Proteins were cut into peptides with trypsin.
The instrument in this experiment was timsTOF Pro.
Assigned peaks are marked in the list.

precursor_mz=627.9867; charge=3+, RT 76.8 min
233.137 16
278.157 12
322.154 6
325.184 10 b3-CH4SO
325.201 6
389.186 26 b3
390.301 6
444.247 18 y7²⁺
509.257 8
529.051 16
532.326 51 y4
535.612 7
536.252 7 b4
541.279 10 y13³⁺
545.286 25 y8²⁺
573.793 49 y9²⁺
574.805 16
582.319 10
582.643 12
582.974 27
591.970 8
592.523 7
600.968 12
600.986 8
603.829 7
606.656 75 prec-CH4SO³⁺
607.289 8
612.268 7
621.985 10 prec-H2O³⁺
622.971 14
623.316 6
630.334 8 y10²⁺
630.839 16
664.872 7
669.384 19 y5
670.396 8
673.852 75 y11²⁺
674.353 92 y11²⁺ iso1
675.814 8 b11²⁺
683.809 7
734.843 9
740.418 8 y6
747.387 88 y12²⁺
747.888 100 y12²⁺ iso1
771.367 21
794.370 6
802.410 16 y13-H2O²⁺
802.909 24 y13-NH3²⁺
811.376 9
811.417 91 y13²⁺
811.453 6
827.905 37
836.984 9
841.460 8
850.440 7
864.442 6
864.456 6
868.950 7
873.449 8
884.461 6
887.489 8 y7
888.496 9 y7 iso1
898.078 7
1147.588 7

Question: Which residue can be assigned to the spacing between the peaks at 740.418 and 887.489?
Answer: The match is phenylalanine (F): gap 147.071, residue mass 147.068.

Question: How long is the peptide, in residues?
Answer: The peptide is 15 residues long.

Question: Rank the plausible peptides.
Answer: M(+15.99)LQFSLGW(+15.99)FAHPIFR (90%)